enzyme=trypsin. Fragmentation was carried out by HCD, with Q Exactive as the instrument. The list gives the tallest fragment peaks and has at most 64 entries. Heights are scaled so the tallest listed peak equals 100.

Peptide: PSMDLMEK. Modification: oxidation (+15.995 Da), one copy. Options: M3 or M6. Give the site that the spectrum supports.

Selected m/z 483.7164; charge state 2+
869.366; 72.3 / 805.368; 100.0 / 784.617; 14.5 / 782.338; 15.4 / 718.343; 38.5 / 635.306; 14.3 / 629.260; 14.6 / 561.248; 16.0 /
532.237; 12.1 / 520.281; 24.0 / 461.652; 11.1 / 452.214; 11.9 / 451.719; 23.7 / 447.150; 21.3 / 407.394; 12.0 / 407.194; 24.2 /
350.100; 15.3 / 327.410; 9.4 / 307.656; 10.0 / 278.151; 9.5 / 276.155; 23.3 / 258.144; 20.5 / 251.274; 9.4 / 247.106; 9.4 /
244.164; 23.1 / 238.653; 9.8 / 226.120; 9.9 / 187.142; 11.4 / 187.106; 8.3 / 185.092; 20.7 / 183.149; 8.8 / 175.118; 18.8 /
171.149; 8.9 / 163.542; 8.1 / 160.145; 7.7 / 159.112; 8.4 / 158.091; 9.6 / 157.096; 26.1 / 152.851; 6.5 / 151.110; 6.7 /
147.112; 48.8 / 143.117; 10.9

The site is M3, that is, PSM(+15.99)DLMEK. Agreement with y3 at 407.194, b4 at 447.150 and y4 at 520.281 is found for M3 but not for M6.

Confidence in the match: 99%
Ion assignments: [(147.11, "y1"), (276.16, "y2"), (407.19, "y3"), (520.28, "y4"), (635.31, "y5"), (782.34, "y6"), (869.37, "y7"), (185.09, "b2"), (447.15, "b4"), (258.14, "y2-H2O"), (718.34, "y6-CH4SO"), (805.37, "y7-CH4SO"), (157.10, "a2"), (451.72, "precursor-CH4SO++"), (350.10, "int SM(+15.99)D")]